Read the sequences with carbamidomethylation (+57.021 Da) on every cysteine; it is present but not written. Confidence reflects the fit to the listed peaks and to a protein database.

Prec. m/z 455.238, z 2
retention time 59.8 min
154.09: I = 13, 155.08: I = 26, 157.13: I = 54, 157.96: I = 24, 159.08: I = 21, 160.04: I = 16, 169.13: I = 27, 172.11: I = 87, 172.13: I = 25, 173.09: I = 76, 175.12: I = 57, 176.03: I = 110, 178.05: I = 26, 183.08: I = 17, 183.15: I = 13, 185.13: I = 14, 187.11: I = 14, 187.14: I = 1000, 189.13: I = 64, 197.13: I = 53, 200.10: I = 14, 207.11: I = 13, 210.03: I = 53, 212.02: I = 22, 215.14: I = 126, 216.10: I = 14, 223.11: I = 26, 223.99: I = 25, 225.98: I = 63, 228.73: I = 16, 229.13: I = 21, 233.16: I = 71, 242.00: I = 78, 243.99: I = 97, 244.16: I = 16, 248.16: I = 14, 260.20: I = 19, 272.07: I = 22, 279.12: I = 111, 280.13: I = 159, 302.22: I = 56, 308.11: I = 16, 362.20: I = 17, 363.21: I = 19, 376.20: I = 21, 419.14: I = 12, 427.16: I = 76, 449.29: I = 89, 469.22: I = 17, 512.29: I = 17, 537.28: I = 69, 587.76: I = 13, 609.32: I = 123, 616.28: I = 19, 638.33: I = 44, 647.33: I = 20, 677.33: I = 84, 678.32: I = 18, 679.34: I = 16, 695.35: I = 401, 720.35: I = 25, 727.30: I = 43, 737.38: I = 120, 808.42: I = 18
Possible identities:
1) TAQCFLR(me) (prob. 0.90)
Mods: methylation on R7 | Chemical formula: C39H64N12O11S | Explained intensity: 17% | Protein: Pre-mRNA-processing-splicing factor 8 (Prpf8, Q99PV0) | Organism: Mus musculus | Order taken from the database: none
Peak labels:
154.09: I = 13 unknown, 155.08: I = 26 b2-H2O, 157.13: I = 54 unknown, 157.96: I = 24 unknown, 159.08: I = 21 unknown, 160.04: I = 16 unknown, 169.13: I = 27 unknown, 172.11: I = 87 y1-NH3, 172.13: I = 25 unknown, 173.09: I = 76 b2, 175.12: I = 57 unknown, 176.03: I = 110 unknown, 178.05: I = 26 unknown, 183.08: I = 17 unknown, 183.15: I = 13 unknown, 185.13: I = 14 unknown, 187.11: I = 14 unknown, 187.14: I = 1000 unknown, 189.13: I = 64 y1, 197.13: I = 53 unknown, 200.10: I = 14 unknown, 207.11: I = 13 unknown, 210.03: I = 53 unknown, 212.02: I = 22 unknown, 215.14: I = 126 unknown, 216.10: I = 14 unknown, 223.11: I = 26 unknown, 223.99: I = 25 unknown, 225.98: I = 63 unknown, 228.73: I = 16 unknown, 229.13: I = 21 unknown, 233.16: I = 71 unknown, 242.00: I = 78 unknown, 243.99: I = 97 unknown, 244.16: I = 16 unknown, 248.16: I = 14 unknown, 260.20: I = 19 unknown, 272.07: I = 22 unknown, 279.12: I = 111 unknown, 280.13: I = 159 unknown, 302.22: I = 56 y2, 308.11: I = 16 unknown, 362.20: I = 17 unknown, 363.21: I = 19 unknown, 376.20: I = 21 unknown, 419.14: I = 12 unknown, 427.16: I = 76 unknown, 449.29: I = 89 y3, 469.22: I = 17 unknown, 512.29: I = 17 unknown, 537.28: I = 69 unknown, 587.76: I = 13 unknown, 609.32: I = 123 y4, 616.28: I = 19 unknown, 638.33: I = 44 unknown, 647.33: I = 20 unknown, 677.33: I = 84 unknown, 678.32: I = 18 unknown, 679.34: I = 16 unknown, 695.35: I = 401 unknown, 720.35: I = 25 y5-NH3, 727.30: I = 43 unknown, 737.38: I = 120 y5, 808.42: I = 18 y6

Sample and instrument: The sample analysed here came from Mus musculus. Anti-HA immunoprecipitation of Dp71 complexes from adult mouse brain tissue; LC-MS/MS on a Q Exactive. The digesting enzyme was trypsin. Instrument: Q Exactive; fragmentation: HCD.